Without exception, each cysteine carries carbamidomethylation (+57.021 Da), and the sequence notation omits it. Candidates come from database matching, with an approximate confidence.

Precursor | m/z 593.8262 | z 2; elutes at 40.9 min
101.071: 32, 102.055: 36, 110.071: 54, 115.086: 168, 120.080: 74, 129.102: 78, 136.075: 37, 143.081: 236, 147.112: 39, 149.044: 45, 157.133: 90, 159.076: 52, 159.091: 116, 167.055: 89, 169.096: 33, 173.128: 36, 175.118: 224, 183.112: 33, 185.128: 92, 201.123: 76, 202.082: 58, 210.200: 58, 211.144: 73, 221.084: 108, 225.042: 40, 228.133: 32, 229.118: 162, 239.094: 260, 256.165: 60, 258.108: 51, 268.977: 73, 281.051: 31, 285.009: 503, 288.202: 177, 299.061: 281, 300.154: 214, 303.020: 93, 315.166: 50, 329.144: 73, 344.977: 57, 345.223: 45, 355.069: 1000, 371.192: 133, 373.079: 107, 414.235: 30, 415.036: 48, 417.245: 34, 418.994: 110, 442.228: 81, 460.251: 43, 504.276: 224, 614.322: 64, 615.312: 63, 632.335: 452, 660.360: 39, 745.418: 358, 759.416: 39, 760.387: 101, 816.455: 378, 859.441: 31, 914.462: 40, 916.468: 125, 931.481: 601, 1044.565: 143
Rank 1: AALDALQSEIR, very strong
Explained intensity: 50%
Backbone bonds with an ion: 9 of 10
Measured neutral mass: 1185.638 Da
Stretches of unproven order: none
Assigned peaks: 101.071 is imm Q; 102.055 is imm E; 115.086 is a(2); 143.081 is b(2); 157.133 is int. AL-CO; 175.118 is y(1); 185.128 is int. AL; 201.123 is int. LD-CO; 229.118 is int. LD; 256.165 is b(3); 288.202 is y(2); 300.154 is int. ALD; 371.192 is b(4); 414.235 is a(5); 417.245 is y(3); 442.228 is b(5); 504.276 is y(4); 614.322 is y(5)-H2O; 615.312 is y(5)-NH3; 632.335 is y(5); 745.418 is y(6); 816.455 is y(7); 914.462 is y(8)-NH3; 931.481 is y(8); 1044.565 is y(9)

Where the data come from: Proteolytic enzyme: trypsin. Instrument of acquisition: Q Exactive HF-X.